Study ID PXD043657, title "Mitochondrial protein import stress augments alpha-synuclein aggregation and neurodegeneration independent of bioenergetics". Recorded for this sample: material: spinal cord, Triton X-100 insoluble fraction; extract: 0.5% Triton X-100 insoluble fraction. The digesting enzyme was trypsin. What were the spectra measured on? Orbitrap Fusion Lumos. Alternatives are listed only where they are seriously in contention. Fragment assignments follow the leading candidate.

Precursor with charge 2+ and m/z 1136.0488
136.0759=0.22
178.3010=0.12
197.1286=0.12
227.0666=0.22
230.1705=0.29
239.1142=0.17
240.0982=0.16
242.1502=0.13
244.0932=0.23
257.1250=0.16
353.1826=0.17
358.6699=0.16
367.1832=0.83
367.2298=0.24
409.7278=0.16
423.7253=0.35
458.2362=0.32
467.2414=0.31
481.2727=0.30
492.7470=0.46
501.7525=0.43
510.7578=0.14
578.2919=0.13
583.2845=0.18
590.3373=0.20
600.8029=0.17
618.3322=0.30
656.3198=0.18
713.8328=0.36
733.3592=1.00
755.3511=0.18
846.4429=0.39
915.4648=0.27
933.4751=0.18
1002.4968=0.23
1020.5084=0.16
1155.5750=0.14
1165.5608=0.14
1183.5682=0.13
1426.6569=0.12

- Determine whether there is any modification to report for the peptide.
  Yes (a TMT 6/10/11-plex tag on the N-terminus).

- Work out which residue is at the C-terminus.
  Asparagine (N).

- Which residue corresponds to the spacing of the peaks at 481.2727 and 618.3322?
  Here the gap is 137.0595, a match for histidine (H) with its residue mass of 137.0589.

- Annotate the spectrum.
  {"367.2298": "b1 +[TMT6plex]-H", "481.2727": "b2 +N", "618.3322": "b3 +H", "733.3592": "b4 +D", "846.4429": "b5 +L", "933.4751": "b6 +S", "1020.5084": "b7 +S", "1183.5682": "b8 +Y", "656.3198": "b9++ +Q", "1426.6569": "b10 +D", "713.8328": "b10++", "244.0932": "y2-H2O", "915.4648": "b6-H2O", "1002.4968": "b7-H2O", "1165.5608": "b8-H2O", "583.2845": "b8-H2O++", "755.3511": "b11-H2O++", "590.3373": "a3", "1155.5750": "a8", "242.1502": "IQ internal", "257.1250": "QQ internal", "136.0759": "Y immonium", "230.1705": "cleaved tag"}

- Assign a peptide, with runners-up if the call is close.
  #1 [TMT6plex]-HNHDLSSYQDTIQQLEN (prob. 99%)